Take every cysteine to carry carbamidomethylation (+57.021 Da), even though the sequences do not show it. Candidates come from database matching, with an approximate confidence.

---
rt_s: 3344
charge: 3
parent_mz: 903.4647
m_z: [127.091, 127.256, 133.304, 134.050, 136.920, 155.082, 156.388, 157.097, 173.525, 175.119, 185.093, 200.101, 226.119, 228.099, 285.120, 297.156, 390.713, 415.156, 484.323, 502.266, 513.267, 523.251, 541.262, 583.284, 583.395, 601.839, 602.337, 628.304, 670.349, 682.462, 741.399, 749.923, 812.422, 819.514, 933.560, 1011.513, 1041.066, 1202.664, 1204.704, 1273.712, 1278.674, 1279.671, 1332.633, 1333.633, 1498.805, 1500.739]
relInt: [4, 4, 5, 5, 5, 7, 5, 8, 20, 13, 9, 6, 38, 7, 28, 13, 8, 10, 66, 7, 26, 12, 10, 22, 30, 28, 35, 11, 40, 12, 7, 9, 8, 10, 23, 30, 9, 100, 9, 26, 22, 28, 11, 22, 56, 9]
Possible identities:
  SPGEGISPQSAQAPQAPGDNHVVPVLR, probability 90%
Calculated mass: 2707.3678 Da
Precursor mass error: +1.7 ppm
Explained intensity: 67%
Bonds covered: 12 of 26
Species: Homo sapiens
Labelled peaks:
1202.664  y11+
484.323  y4+
1498.805  y14+
226.119  int(PQ)
602.337  y11++ M+1
583.395  y5+
601.839  y11++
1273.712  y12+
513.267  a6+
933.560  y8+
583.284  int(PQSAQA)
297.156  int(QAP)
175.119  y1+
682.462  y6+
523.251  b6-H2O+
628.304  b7+
541.262  b6+
819.514  y7+
185.093  b2+
749.923  y14++
1041.066  y20++
157.097  a2+
741.399  y14-NH3++
155.082  int(PG)
200.101  int(AQ)

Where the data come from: Source species: Homo sapiens. Note that fragmentation was by HCD.